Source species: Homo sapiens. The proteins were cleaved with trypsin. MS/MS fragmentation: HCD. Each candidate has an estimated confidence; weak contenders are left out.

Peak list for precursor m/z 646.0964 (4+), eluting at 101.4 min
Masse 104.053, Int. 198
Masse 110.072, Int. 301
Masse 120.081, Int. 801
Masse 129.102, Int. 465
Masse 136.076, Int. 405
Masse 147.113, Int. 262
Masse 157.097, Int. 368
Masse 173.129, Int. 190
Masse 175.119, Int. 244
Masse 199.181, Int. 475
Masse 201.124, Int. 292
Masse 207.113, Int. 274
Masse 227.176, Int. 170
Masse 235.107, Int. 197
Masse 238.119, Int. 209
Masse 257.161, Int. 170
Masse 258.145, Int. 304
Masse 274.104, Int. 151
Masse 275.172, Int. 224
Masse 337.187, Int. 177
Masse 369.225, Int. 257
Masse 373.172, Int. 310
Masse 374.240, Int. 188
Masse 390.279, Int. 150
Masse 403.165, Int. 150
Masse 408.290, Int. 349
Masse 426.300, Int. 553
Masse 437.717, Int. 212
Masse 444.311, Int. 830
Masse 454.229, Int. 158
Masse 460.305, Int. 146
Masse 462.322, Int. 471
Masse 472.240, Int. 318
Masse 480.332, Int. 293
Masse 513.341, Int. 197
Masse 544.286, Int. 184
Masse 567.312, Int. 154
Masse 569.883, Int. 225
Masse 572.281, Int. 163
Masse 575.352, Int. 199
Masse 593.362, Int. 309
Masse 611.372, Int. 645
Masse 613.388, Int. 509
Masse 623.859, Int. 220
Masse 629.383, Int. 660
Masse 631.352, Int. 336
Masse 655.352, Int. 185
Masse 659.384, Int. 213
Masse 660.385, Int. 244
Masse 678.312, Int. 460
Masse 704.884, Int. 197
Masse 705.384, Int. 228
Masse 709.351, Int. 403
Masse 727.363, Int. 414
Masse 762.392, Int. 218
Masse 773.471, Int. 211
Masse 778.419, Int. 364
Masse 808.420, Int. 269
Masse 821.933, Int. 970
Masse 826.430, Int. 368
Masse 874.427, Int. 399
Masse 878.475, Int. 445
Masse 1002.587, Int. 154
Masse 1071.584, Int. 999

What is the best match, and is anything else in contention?
#1 VGSEVPGTVISFVTHPWDVSLVQK, very strong

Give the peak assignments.
110.072 Imm-H | 120.081 Imm-F | 129.102 a2 | 147.113 y1 | 157.097 b2 | 257.161 y2-H2O | 258.145 y2-NH3 | 274.104 int. GSE | 275.172 y2 | 373.172 b4 | 374.240 y3 | 454.229 b5-H2O | 472.240 b5 | 655.352 y11^2 | 704.884 y12^2 | 705.384 y12^2+i | 709.351 b8-H2O | 727.363 b8 | 778.419 y13^2 | 808.420 b9-H2O | 821.933 y14^2 | 826.430 b9 | 878.475 y15^2 | 1071.584 y9